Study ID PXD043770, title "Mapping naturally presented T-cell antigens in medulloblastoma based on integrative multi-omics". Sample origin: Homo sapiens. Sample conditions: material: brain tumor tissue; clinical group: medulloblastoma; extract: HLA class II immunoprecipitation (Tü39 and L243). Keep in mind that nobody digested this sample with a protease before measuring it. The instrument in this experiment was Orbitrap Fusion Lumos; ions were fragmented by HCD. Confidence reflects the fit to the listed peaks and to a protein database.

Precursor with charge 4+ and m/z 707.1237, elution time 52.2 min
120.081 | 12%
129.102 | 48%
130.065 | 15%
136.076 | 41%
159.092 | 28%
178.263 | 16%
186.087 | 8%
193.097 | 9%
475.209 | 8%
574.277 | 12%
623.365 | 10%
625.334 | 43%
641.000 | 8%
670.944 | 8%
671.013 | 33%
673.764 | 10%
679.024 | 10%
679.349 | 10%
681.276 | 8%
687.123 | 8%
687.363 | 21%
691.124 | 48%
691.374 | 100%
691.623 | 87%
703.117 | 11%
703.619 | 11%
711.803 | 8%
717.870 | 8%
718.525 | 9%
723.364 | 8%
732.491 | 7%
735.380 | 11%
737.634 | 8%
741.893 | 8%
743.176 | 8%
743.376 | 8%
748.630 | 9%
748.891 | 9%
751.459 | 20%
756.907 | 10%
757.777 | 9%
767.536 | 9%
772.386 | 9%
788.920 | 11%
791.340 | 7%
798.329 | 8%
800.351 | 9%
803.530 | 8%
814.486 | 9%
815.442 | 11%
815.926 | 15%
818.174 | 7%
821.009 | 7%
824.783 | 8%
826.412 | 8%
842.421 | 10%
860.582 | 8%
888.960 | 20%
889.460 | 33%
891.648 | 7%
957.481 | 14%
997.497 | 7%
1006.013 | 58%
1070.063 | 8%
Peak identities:
* 120.081 = F immonium
* 159.092 = W immonium
* 475.209 = b4
* 574.277 = b5
* 623.365 = b6-CH4SO
* 625.334 = y9^2
* 671.013 = y15^3
* 687.363 = b6
* 691.124 = p-CH4SO^4
* 691.374 = p-CH4SO^4 iso1
* 691.623 = p-CH4SO^4 iso2
* 751.459 = b7-CH4SO
* 788.920 = b13^2
* 888.960 = y13^2
* 889.460 = y13^2 iso1
* 957.481 = y14^2
* 997.497 = y15-NH3^2
* 1006.013 = y15^2
* 1070.063 = y16^2
Leading candidate: RNGM(ox)VLKPHFHKDWQRRVATWF, probability 90%
PTMs: oxidation on M4
Chemical formula: C130H193N41O29S
Share of listed intensity explained: 55%
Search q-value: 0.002
Protein match: Large ribosomal subunit protein eL13 (RPL13, P26373)
Location: 5-26
Taxon: Homo sapiens
Observed mass: 2824.466 Da